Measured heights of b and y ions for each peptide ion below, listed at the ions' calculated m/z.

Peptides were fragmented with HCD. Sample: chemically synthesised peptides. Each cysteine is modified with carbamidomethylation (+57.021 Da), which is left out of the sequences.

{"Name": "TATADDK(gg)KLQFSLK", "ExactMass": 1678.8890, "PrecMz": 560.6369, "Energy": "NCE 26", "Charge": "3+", "mzs": [147.113,173.092,274.140,347.229,494.297,553.340,610.854,622.356,668.367,703.886,735.440,754.409,789.928,863.535], "intensities": [2,20,2,1,2,11,5,2,13,20,3,100,13,1], "annotation": ["y1","b2","b3","y3","y4","y8^2","y9^2","y5","y10^2","y11^2","y6","y12^2","y13^2","y7"]}

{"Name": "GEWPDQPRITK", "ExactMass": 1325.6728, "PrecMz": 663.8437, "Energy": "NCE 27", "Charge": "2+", "mzs": [147.113,187.071,248.160,361.245,371.732,373.151,429.246,470.203,477.772,570.812,585.230,590.791,614.398,635.333,713.289,742.457,857.484,954.537,1079.527,1140.616,1180.575], "intensities": [3,4,3,1,2,13,1,2,61,59,2,1,18,2,2,19,11,100,2,6,3], "annotation": ["y1","b2","y2","y3","y6^2","b3","y7^2","b4","y8^2","y9^2","b5","b10^2","y5","y10^2","b6","y6","y7","y8","b9","y9","b10"]}

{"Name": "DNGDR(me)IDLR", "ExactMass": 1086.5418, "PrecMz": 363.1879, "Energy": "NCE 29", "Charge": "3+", "mzs": [175.119,202.119,230.077,288.203,343.167,343.719,401.233,403.230,429.743,486.765,516.314,685.326], "intensities": [15,1,3,100,2,12,4,23,18,4,4,6], "annotation": ["y1","y3^2","b2","y2","b6^2","y5^2","y6^2","y3","y7^2","y8^2","y4","b6"]}